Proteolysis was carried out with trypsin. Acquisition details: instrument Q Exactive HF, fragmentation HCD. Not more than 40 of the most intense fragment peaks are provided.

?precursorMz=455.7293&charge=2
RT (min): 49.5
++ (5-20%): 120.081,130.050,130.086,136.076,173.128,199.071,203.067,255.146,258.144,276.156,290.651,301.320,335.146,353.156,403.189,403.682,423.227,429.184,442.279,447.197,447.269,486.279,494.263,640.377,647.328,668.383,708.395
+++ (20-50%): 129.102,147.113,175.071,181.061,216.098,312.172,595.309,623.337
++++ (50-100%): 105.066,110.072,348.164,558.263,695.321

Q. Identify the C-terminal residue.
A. Lysine, K.

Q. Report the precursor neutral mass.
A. 909.444 Da, found by subtracting 1.00728 from the m/z and multiplying the difference by 2.

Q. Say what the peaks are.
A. 147.113 = y1 +K; 276.156 = y2 +E; 423.227 = y3 +F; 494.263 = y4 +A; 595.309 = y5 +T; 708.395 = y6 +L; 203.067 = b2 +DS; 129.102 = y1-H2O; 130.086 = y1-NH3; 258.144 = y2-H2O; 175.071 = a2; 120.081 = imm(F)

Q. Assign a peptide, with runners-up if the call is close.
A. DSLTAFEK (confidence 99%)